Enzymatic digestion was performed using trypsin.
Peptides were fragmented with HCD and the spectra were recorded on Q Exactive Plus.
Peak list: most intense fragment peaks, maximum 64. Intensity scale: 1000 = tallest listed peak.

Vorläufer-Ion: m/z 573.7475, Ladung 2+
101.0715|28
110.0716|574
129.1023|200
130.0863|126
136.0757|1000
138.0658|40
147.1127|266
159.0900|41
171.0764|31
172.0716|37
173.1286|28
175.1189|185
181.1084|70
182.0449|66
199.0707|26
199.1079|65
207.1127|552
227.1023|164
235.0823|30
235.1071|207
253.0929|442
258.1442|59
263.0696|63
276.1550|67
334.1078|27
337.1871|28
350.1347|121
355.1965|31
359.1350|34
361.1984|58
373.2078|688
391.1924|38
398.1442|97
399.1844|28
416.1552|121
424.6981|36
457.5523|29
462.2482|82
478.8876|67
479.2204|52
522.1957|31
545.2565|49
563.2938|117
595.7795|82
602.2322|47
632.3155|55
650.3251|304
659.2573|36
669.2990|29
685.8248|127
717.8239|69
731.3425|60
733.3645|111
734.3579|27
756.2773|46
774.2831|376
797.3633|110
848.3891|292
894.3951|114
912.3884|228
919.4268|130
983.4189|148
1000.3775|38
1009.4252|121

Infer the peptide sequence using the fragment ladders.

The neutral mass is 1145.480 Da for the 2+ precursor at m/z 573.7475.

y series, read from the C-terminus, starting from water plus a proton (19.018):
y1 147.1127: +128.0949 = K
y2 276.1550: +129.0423 = E
y3 373.2078: +97.0528 = P
y5 545.2565: +172.0487 = a gap that fits D + G (order open)
y7 894.3951: +349.1386 = a gap that fits W + Y (order open)
y8 1009.4252: +115.0301 = D
From the last y ion to the whole peptide (MH+): 137.06 = H

Here is the b series, read from the N-terminus and starting from a proton (1.007):
b2 253.0929: +252.0856 = a gap that fits D + H (order open)
b3 416.1552: +163.0623 = Y
b4 602.2322: +186.0770 = W
b5 659.2573: +57.0251 = G
b6 774.2831: +115.0258 = D
b8 1000.3775: +226.0944 = a gap that fits E + P (order open)
Beyond the last b ion, up to the whole peptide (MH+, less water): 128.10 = K

The peptide in the match is HDYWGDPEK, at 1145.478 Da by calculation.

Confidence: firm, 99%
Annotation: 110.0716 = immonium H, 129.1023 = y1-H2O, 130.0863 = y1-NH3, 136.0757 = immonium Y, 147.1127 = y1, 159.0900 = immonium W, 199.1079 = internal-PE-CO, 227.1023 = internal-PE, 235.0823 = b2-H2O, 253.0929 = b2, 258.1442 = y2-H2O, 276.1550 = y2, 355.1965 = y3-H2O, 359.1350 = internal-WGD, 373.2078 = y3, 398.1442 = b3-H2O, 416.1552 = b3, 522.1957 = internal-DYWG, 545.2565 = y5, 602.2322 = b4, 659.2573 = b5, 756.2773 = b6-H2O, 774.2831 = b6, 894.3951 = y7, 1000.3775 = b8, 1009.4252 = y8